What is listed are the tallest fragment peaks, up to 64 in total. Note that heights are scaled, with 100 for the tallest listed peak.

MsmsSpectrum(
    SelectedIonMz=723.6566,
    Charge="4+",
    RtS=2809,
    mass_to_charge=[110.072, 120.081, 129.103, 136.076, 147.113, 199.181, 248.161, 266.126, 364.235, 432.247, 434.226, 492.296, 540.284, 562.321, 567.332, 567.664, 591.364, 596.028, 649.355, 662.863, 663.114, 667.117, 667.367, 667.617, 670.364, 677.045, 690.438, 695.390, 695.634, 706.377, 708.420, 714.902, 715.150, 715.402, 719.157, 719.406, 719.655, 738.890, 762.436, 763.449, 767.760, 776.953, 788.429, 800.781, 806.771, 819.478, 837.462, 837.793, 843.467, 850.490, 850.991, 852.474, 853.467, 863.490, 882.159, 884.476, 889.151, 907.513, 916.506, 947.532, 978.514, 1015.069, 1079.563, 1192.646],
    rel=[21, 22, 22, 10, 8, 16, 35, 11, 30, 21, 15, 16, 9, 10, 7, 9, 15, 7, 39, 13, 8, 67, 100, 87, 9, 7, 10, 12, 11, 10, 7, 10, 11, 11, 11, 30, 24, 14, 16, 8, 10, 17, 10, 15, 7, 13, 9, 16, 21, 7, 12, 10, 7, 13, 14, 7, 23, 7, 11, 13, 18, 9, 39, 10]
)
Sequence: LLHQVVEQLQKVHFITDTLSKGETK (confidence 99%)
Chemical formula: C130H215N35O39
Error: +2.0 ppm
Matched intensity: 86%
Bonds covered: 23 of 24
Species: Homo sapiens
Observed mass: 2890.597 Da
Peak assignments: 110.072 is H immonium, 120.081 is F immonium, 129.103 is y1-H2O, 147.113 is y1, 199.181 is a2, 248.161 is y2, 266.126 is int(HQ), 364.235 is b3, 432.247 is y8^2, 434.226 is y4, 492.296 is b4, 540.284 is y10^2, 562.321 is y5, 567.332 is b14^3, 567.664 is b14^3 13C, 591.364 is b5, 649.355 is y6, 667.117 is y23^4, 667.367 is y23^4 13C, 667.617 is y23^4 13C2, 670.364 is y12^2, 677.045 is b17^3, 690.438 is b6, 695.390 is y24^4, 708.420 is b12^2, 719.157 is parent-H2O^4, 719.406 is parent-NH3^4, 719.655 is parent-NH3^4 13C, 738.890 is y13^2, 762.436 is y7, 767.760 is y20^3, 776.953 is b13^2, 788.429 is y14^2, 800.781 is y21^3, 819.478 is b7, 843.467 is y22^3, 850.490 is b14^2, 850.991 is b14^2 13C, 852.474 is y15^2, 863.490 is y8, 882.159 is b23^3, 889.151 is y23^3, 916.506 is y16^2, 947.532 is b8, 978.514 is y9, 1015.069 is b17^2, 1079.563 is y10, 1192.646 is y11

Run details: Source species: Homo sapiens. enzyme=trypsin. Dissociation method: HCD.